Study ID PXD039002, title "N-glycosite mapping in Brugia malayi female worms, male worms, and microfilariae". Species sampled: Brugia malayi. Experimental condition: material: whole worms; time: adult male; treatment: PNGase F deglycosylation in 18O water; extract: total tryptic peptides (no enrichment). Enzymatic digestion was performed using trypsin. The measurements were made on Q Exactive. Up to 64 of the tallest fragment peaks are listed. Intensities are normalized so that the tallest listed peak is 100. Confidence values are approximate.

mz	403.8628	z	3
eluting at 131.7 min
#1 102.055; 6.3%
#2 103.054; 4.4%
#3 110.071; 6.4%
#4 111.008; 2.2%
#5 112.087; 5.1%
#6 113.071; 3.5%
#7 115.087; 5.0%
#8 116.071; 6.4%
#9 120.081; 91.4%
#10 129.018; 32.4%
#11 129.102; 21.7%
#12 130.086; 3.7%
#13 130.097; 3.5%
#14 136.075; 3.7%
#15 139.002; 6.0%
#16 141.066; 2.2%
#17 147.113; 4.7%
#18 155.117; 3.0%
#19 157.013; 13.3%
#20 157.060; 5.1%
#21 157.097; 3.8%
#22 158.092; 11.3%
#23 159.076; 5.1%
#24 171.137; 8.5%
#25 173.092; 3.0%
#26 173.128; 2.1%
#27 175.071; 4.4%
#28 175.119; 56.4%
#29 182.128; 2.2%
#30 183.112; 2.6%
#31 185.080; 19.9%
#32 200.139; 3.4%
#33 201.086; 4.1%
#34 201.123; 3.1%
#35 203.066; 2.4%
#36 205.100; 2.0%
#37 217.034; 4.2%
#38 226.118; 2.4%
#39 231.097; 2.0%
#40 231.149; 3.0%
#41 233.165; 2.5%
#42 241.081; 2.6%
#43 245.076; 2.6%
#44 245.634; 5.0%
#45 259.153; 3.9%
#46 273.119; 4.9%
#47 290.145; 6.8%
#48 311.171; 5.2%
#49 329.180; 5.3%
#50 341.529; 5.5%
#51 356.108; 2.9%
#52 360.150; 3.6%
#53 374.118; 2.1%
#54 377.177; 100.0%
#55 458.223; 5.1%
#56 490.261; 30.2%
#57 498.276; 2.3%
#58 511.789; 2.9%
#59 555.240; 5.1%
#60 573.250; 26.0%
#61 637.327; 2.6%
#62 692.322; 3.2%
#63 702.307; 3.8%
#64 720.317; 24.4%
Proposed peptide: KAEEDFISDR [very strong, 99%]
Chemical formula: C51H80N14O20
Theoretical neutral mass: 1208.5673 Da
Precursor error: -0.6 ppm
Bond coverage: 8 of 9
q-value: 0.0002
Measured neutral mass: 1208.567 Da
Order taken from the database: K1-A2
Fragment ions: 377.177 (y3); 120.081 (immonium F); 175.119 (y1); 490.261 (y4); 573.250 (b5); 720.317 (b6); 158.092 (y1-NH3); 290.145 (y2); 102.055 (immonium E); 329.180 (b3); 311.171 (b3-H2O); 555.240 (b5-H2O); 112.087 (immonium R-NH3); 458.223 (b4); 245.634 (y4 2+); 273.119 (y2-NH3); 175.071 (internal SD-CO); 201.086 (internal AE); 702.307 (b6-H2O); 360.150 (y3-NH3); 200.139 (b2); 692.322 (a6); 201.123 (internal IS); 173.092 (internal AE-CO); 356.108 (internal EED-H2O); 637.327 (y5); 183.112 (b2-NH3); 245.076 (internal ED); 203.066 (internal SD); 182.128 (b2-H2O); 173.128 (internal IS-CO); 374.118 (internal EED)